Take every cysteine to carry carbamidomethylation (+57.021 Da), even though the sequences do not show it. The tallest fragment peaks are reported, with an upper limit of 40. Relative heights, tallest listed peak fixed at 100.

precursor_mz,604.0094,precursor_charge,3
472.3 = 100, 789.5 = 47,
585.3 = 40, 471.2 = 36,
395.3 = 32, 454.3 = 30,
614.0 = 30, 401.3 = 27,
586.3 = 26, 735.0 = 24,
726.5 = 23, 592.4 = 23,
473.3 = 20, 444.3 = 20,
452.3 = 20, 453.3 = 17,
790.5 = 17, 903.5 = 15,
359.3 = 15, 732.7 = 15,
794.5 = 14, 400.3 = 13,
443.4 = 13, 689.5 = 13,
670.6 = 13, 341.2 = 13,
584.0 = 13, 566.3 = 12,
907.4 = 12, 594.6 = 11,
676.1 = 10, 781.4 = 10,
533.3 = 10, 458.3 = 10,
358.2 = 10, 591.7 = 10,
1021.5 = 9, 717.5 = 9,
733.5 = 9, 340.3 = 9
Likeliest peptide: EVIELPLINPELFQR
Confidence: good
Monoisotopic mass: 1809.0036 Da
Bonds covered: 6 of 14
Measured neutral mass: 1809.006 Da
Stretches of unproven order: E1-I3, P6-L7, P10-R15
Interpreted peaks:
395.3  y6++
452.3  y7++
454.3  b8++
471.2  b4
566.3  b5-H2O
614.0  y10++
670.6  y11++
735.0  y12++
789.5  y6
790.5  y6 M+1
794.5  b7
903.5  y7
907.4  b8
1021.5  b9

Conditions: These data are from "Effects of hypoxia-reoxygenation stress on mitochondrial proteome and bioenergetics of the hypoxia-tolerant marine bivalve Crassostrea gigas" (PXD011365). The sample comes from Magallana gigas. The peptides come from proteins digested with trypsin. Low-resolution MS/MS; allow 0.5 m/z on fragment masses.